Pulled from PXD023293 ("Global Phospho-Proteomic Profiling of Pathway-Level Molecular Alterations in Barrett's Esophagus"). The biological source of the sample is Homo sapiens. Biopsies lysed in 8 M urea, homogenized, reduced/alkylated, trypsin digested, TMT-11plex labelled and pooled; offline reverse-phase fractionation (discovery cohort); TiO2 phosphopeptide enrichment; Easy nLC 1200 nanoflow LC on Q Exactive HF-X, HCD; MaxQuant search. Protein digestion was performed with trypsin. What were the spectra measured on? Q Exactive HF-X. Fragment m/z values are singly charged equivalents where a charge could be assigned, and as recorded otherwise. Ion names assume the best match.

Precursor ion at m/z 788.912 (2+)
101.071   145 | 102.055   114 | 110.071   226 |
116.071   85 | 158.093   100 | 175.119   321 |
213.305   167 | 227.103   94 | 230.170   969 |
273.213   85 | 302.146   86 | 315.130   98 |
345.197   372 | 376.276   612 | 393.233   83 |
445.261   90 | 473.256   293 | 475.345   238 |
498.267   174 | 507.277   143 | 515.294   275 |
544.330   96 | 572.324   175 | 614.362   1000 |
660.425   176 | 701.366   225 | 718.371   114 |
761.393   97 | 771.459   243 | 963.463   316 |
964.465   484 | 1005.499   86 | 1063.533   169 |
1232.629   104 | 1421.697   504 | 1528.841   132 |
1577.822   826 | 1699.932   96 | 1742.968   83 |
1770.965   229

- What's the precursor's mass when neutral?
  It comes to 1575.809 Da, via (m/z − 1.00728) × 2.

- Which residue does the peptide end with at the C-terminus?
  R, arginine.

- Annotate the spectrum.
  y(1) at 175.119 | y(5) at 515.294 | y(6) at 614.362 | y(9) at 1005.499 | y(11) at 1232.629 | b(1) at 345.197 | b(2) at 473.256 | b(3) at 572.324 | b(4) at 701.366 | b(6) at 963.463 | y(1)-NH3 at 158.093 | y(3)-NH3 at 302.146 | y(5)-NH3 at 498.267 | a(2) at 445.261 | a(3) at 544.330 | imm Q at 101.071 | imm E at 102.055 | tag ion at 230.170

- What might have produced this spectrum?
  #1 (+229.16)-DQVEFDVPVGSR (confidence 0.99)

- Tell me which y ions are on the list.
  y1, y5, y6, y9 and y11.